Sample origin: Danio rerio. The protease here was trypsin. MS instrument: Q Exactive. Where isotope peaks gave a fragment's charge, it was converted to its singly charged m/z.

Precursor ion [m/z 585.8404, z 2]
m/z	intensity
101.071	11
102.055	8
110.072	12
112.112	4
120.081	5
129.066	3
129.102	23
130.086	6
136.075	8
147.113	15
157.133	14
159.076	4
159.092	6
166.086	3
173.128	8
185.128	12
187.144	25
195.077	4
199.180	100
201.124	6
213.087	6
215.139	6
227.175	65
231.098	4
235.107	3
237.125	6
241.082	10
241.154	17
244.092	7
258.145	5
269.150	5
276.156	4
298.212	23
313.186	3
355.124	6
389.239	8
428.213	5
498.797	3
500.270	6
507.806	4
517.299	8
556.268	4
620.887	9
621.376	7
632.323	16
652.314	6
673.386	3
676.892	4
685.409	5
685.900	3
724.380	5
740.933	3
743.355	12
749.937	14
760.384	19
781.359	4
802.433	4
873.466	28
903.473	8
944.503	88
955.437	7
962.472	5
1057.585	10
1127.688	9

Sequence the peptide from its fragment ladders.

The precursor ion at m/z 585.8404 carries charge 2+, so its neutral mass is 1169.666 Da.

From a start of water plus a proton (19.018), the y ions read from the C-terminal end:
y1 147.113: +128.095 = K
y2 276.156: +129.043 = E
y3 389.239: +113.083 = L/I
y4 517.299: +128.060 = Q
y5 632.323: +115.024 = D
y6 760.384: +128.061 = Q
y7 873.466: +113.082 = L/I
y8 944.503: +71.037 = A
y9 1057.585: +113.082 = L/I
From the last y ion up to MH+: 113.09 = L/I

b-ion series, N-terminus onward, starting at 1.007 (a proton):
b2 227.175: +226.168 = perhaps L/I + L/I
b3 298.212: +71.037 = A

Spectrum assigned to LLALQDQLEK (calc. 1169.666 Da). Note that the steps do not separate L from I.

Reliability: 99%
Ion assignments: y1 147.113 | y2 276.156 | y3 389.239 | y4 517.299 | y5 632.323 | y6 760.384 | y7 873.466 | y8 944.503 | y9 1057.585 | b2 227.175 | b3 298.212 | y1-H2O 129.102 | y1-NH3 130.086 | y2-H2O 258.145 | y4-NH3 500.270 | y6-NH3 743.355 | a2 199.180 | int LA-CO 157.133 | int LA 185.128 | int QD 244.092 | int ALQ 313.186 | int ALQD 428.213 | imm(Q) 101.071 | imm(E) 102.055